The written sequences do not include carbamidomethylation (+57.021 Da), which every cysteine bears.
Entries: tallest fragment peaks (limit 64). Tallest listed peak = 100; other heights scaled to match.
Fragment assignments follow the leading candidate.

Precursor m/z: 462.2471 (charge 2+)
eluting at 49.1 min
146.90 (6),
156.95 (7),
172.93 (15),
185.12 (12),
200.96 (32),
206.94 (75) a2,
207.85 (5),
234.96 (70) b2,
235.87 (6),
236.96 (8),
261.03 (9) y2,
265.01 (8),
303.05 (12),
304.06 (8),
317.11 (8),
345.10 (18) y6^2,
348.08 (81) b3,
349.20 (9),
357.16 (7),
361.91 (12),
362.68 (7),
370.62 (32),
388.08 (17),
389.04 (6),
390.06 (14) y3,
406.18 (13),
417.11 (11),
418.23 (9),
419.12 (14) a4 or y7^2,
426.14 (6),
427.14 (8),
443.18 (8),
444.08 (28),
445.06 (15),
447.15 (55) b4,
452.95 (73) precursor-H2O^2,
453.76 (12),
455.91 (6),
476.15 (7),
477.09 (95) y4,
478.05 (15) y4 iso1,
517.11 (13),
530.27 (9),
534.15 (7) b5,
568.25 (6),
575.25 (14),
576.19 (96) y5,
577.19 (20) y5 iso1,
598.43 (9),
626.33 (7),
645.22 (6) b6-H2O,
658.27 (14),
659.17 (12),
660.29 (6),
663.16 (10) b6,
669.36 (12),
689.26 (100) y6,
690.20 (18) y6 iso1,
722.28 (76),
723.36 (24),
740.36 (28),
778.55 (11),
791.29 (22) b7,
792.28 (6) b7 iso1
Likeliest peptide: SFLVSEKN
Estimated probability: 99%
Mods: none; Formula: C41H66N10O14; Calculated monoisotopic mass: 922.4760 Da; Precursor error: +3.9 ppm; Matched intensity: 58%; Backbone bonds with an ion: 6 of 7; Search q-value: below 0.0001; Species: Escherichia coli; Measured neutral mass: 922.480 Da; Order taken from the database: S1-F2

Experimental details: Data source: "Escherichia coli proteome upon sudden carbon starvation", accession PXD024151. The biological source of the sample is Escherichia coli. Experimental condition: material: cells. Cleavage enzyme: trypsin. The mass spectrometer used was LTQ Orbitrap Elite, with CID as the fragmentation method. MS2 resolution: low (0.5 m/z tolerance).